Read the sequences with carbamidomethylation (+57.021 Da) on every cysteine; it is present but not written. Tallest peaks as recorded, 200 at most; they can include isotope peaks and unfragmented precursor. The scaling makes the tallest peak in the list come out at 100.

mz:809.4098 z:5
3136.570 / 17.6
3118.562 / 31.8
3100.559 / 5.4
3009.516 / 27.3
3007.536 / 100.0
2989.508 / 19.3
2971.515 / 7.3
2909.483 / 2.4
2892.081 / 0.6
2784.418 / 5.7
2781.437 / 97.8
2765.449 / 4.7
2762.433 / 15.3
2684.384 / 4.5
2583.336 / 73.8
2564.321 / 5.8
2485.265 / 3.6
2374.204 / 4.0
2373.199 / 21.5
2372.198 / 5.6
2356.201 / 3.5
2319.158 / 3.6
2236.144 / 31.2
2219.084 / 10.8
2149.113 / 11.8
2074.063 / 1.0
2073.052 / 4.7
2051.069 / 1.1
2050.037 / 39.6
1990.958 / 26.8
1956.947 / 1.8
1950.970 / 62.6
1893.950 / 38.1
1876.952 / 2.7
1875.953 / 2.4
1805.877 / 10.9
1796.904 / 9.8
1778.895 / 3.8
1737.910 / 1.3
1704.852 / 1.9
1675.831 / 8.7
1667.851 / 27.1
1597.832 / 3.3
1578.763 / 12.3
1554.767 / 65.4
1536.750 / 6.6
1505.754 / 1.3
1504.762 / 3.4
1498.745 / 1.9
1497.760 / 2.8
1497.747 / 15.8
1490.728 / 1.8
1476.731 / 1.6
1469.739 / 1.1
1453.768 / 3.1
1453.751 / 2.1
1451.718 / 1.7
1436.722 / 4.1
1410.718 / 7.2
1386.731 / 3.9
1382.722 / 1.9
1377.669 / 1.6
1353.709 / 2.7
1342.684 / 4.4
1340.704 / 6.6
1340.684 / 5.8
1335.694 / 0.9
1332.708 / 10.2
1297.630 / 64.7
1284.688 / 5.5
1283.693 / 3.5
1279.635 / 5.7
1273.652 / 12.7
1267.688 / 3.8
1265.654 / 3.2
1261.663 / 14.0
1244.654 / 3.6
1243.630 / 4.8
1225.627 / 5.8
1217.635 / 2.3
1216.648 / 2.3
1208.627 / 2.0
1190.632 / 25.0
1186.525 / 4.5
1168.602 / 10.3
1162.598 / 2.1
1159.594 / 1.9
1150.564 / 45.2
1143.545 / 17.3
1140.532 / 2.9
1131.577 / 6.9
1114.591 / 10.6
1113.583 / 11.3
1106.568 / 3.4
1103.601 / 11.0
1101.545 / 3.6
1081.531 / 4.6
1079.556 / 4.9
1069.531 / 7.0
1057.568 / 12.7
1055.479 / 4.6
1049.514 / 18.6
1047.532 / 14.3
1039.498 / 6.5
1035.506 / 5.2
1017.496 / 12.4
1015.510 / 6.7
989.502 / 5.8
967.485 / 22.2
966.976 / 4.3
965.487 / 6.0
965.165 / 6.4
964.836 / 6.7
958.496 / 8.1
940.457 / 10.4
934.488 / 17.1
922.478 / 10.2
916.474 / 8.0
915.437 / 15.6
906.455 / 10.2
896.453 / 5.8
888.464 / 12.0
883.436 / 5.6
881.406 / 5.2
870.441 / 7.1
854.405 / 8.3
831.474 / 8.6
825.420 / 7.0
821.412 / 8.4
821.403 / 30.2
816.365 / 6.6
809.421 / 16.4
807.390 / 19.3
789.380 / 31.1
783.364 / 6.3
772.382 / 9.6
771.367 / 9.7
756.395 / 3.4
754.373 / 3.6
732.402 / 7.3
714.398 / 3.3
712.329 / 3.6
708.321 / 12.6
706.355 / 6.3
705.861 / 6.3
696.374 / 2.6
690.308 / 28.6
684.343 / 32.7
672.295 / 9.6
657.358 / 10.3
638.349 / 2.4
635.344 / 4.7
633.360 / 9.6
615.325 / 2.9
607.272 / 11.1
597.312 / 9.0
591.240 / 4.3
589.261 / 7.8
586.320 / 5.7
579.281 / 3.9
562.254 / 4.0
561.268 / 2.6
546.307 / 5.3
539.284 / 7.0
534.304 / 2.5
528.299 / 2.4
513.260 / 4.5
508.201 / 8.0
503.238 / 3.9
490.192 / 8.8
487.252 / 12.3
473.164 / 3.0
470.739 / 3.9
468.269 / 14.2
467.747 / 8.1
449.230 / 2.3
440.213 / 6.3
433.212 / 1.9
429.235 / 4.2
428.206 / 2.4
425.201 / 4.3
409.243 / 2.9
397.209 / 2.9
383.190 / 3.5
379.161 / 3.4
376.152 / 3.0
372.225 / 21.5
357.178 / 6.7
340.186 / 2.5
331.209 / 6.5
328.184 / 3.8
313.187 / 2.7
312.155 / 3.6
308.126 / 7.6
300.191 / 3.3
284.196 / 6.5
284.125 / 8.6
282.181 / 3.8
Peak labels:
282.181	internal VTV-18
284.125	internal GPE
300.191	internal VTV
308.126	b3
328.184	internal VVE
331.209	y3
340.186	internal PEL
357.178	internal GAEV
379.161	b4
383.190	internal VGPE
397.209	internal GPEL
409.243	internal PTPL
425.201	internal PEPT
429.235	internal EVTV
433.212	y11^3
467.747	y8^2
468.269	y4
490.192	b5-18
508.201	b5
534.304	internal PLHSV
546.307	internal PTPLH
579.281	a6
589.261	b6-18
597.312	y5
607.272	b6
635.344	internal PEPTPL
684.343	y6
690.308	b7-18
705.861	y12^2
706.355	y12^2+i
708.321	b7
789.380	b8-18
807.390	b8
821.403	y7
825.420	y15-18^2
906.455	b9
916.474	y8-18
934.488	y8
966.976	y18-18^2
967.485	y18-18^2+i
1017.496	b10-18
1035.506	b10
1049.514	y9
1150.564	y10
1297.630	y11
1342.684	y25^2
1410.718	y12
1497.747	y13
1498.745	y13+i
1536.750	y14-18
1554.767	y14
1667.851	y15
1778.895	y16-18
1796.904	y16
1950.970	y18
2050.037	y19
2051.069	y19+i
2236.144	y21
2373.199	y22
2374.204	y22+i
2583.336	y24
2684.384	y25
2781.437	y26
2989.508	y28-18
3007.536	y28
3118.562	y29-18
3136.570	y29
First choice: SYGAEVTVVEPEPTPLHSVVGPELGSLFTDLHSEHGVR via the M+1 peak, 99%
Elemental formula: C180H277N47O59 | Calculated monoisotopic mass: 4041.0120 Da | Bond coverage: 29 of 37 | Protein match: Rhodocoxin reductase (thcD1, A0ABY3Z934) | Protein's organism: Streptomyces rimosus | Measured neutral mass: 4042.013 Da (M+1 peak) | Stretches of unproven order: S1-G3, P11-E12, P15-L16, S18-V19, G21-P22, G36-R38

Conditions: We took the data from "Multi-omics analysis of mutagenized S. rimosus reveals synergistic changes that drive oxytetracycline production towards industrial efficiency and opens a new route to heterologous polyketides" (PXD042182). The origin of the sample is Streptomyces rimosus subsp. rimosus. Multi-omics comparison of wild-type Streptomyces rimosus with a classical-mutagenesis oxytetracycline hyperproducer, and a derivative in which the oxytetracycline cluster was deleted, grown in mannitol minimal medium. Label-free proteomes were taken during the oxytetracycline production phase (24 h) in biological triplicates. The runs here are MaxQuant peak-list partitions that each contain spectra from all samples. The sample: material: cells. The digestion used trypsin. The instrument in this experiment was Q Exactive HF. Charge deconvolution was applied to those fragments whose charge was readable.